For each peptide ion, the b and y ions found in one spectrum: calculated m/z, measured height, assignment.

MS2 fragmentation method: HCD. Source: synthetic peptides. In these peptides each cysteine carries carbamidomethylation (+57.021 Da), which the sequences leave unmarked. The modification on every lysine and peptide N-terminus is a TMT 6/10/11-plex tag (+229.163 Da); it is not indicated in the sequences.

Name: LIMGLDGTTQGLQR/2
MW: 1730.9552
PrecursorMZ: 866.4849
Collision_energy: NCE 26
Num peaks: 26
175.119 19 y1
303.178 3 y2
343.254 60 b1
416.262 1 y3
456.338 55 b2
473.283 6 y4
587.379 34 b3
601.342 3 y5
644.400 11 b4
702.389 5 y6
757.484 13 b5
803.437 3 y7
860.458 100 y8
872.511 82 b6
929.533 3 b7
975.485 17 y9
1030.580 7 b8
1088.569 7 y10
1131.628 3 b9
1145.591 31 y11
1259.687 6 b10
1276.631 38 y12
1316.708 4 b11
1389.715 34 y13
1429.792 5 b12
1557.851 6 b13

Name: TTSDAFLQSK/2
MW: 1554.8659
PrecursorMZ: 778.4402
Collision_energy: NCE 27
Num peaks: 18
331.218 32 b1
376.276 28 y1
432.266 16 b2
463.308 41 y2
519.298 10 b3
591.366 30 y3
634.325 100 b4
704.450 24 y4
705.362 18 b5
851.519 13 y5
852.430 19 b6
922.556 50 y6
965.514 14 b7
1037.583 5 y7
1093.573 12 b8
1124.615 8 y8
1180.605 5 b9
1225.663 11 y9

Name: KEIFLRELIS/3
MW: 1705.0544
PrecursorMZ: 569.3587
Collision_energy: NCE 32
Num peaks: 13
106.050 12 y1
219.134 15 y2
294.218 27 b1 2+
358.739 100 b2 2+
415.281 38 b3 2+
488.815 46 b4 2+
545.357 38 b5 2+
687.929 15 b7 2+
744.471 73 b8 2+
801.013 23 b9 2+
877.514 58 y7
990.598 42 y8
1119.641 31 y9

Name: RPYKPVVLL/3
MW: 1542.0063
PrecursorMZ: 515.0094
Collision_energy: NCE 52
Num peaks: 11
132.102 23 y1
193.639 15 b1 2+
245.186 15 y2
323.697 6 b3 2+
344.254 100 y3
386.271 60 b1
483.324 12 b2
502.326 30 b4 2+
550.853 22 b5 2+
600.387 13 b6 2+
646.387 63 b3

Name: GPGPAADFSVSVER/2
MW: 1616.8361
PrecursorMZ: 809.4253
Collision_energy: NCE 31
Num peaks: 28
175.119 88 y1
287.192 98 b1
304.162 9 y2
384.244 5 b2
403.230 5 y3
441.266 33 b3
490.262 12 y4
538.319 1 b4
589.296 10 y11 2+
609.356 16 b5
617.807 2 y12 2+
666.333 25 y13 2+
676.362 8 y6
680.393 16 b6
795.420 98 b7
823.431 100 y7
938.458 10 y8
942.488 9 b8
1009.495 10 y9
1029.520 11 b9
1080.532 3 y10
1128.589 9 b10
1177.585 11 y11
1215.621 5 b11
1234.606 5 y12
1314.689 3 b12
1331.659 15 y13
1443.732 6 b13